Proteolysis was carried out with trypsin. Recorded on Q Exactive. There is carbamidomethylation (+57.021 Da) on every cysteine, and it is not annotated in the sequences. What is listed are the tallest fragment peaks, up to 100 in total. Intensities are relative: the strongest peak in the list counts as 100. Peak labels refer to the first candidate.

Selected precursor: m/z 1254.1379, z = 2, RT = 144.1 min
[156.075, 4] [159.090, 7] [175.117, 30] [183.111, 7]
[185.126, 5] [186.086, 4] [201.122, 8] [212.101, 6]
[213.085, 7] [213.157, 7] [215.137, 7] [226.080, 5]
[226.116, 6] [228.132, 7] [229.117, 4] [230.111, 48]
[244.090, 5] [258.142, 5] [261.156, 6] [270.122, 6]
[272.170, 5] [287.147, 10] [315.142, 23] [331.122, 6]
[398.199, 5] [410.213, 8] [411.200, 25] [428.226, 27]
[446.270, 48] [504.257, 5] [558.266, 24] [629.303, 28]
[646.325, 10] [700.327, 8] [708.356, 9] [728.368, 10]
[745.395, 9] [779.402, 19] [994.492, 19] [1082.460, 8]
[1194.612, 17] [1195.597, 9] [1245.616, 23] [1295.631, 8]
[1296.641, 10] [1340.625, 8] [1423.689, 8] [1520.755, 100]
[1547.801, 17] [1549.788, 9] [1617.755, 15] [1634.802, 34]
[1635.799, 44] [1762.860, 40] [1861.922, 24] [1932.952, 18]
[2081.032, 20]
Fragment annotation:
- y1, 175.117
- y4, 446.270
- y6, 708.356
- y7, 779.402
- y9, 994.492
- y11, 1194.612
- y13, 1423.689
- y14, 1520.755
- y15, 1634.802
- y16, 1762.860
- y17, 1861.922
- y18, 1932.952
- b2, 315.142
- b3, 428.226
- b5, 646.325
- b6, 745.395
- y15-17, 1617.755
- b3-18, 410.213
- b3-17, 411.200
- b4-17, 558.266
- b5-17, 629.303
- b6-17, 728.368
- b10-17, 1195.597
- b11-18, 1295.631
- b11-17, 1296.641
- a2, 287.147
- prec-17^2, 1245.616
- int SL-18, 183.111
- int AI, 185.126
- int SL, 201.122
- int NP, 212.101
- int PQ, 226.116
- int VQ, 228.132
- int QT, 230.111
- int LF, 261.156
- W immonium, 159.090
- y15 isotope, 1635.799
Putative IDs:
#1 QWLFAVQNPQTSLSQAFDSAIR, probability 99%
Formula: C113H171N31O34
Share of listed intensity explained: 84%
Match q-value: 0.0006
Residues whose order the peaks leave open: Q1-W2, Q10-T11, S12-L13, S14-Q15, F17-D18, S19-I21